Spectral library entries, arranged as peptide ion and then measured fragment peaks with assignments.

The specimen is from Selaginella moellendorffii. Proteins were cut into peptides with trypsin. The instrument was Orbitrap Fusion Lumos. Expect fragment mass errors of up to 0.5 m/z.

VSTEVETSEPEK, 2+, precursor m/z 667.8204
355.23	4	?
373.31	18	y3
374.28	3	y3 isotope
381.27	3	?
387.28	3	?
393.20	9	?
399.38	4	b4-H2O
417.37	7	b4
429.21	10	?
430.20	5	?
471.50	15	?
480.45	5	?
484.34	5	?
488.58	3	?
497.22	3	?
498.43	4	b5-H2O
502.45	21	y4
503.50	3	y4 isotope
515.16	12	?
516.29	17	?
517.45	3	?
546.30	3	?
556.83	6	?
557.55	3	?
566.03	92	y10-H2O 2+
567.03	3	?
571.41	26	y5-H2O
572.40	10	?
575.03	25	y10 2+
580.27	6	?
581.05	7	?
589.49	15	y5
590.47	3	y5 isotope
591.64	3	?
600.27	3	?
609.49	4	?
614.62	4	?
618.46	9	y11 2+
627.39	4	b6-H2O
628.49	3	?
631.66	3	?
636.56	4	?
641.04	10	?
641.84	3	?
644.74	4	?
645.55	14	b6
646.65	5	b6 isotope
647.61	5	?
648.61	8	?
650.07	100	?
651.02	10	?
652.26	6	?
653.28	6	?
655.51	9	?
656.82	11	?
657.80	6	?
658.80	55	prec-H2O 2+
659.48	21	?
686.57	5	?
687.52	3	?
690.52	24	y6
691.53	7	y6 isotope
728.55	6	b7-H2O
746.50	7	b7
763.43	14	?
764.42	5	?
773.60	9	?
774.60	3	?
779.64	4	?
797.63	5	?
801.56	5	y7-H2O
815.55	8	b8-H2O
816.46	3	b8-H2O isotope
819.56	54	y7
820.56	15	y7 isotope
833.55	11	b8
834.52	3	b8 isotope
845.55	3	?
894.61	4	?
918.65	32	y8
919.62	14	y8 isotope
926.69	3	?
941.65	51	?
942.66	31	?
943.64	8	?
944.59	12	b9-H2O
945.70	4	b9-H2O isotope
962.64	15	b9
963.77	7	b9 isotope
1028.77	12	?
1029.76	7	?
1047.69	12	y9
1048.75	6	y9 isotope
1148.85	14	y10
1149.84	6	y10 isotope
1159.71	3	?
1160.88	4	?
1188.82	5	b11
1235.89	3	?
1236.76	4	?
Reliability: 99%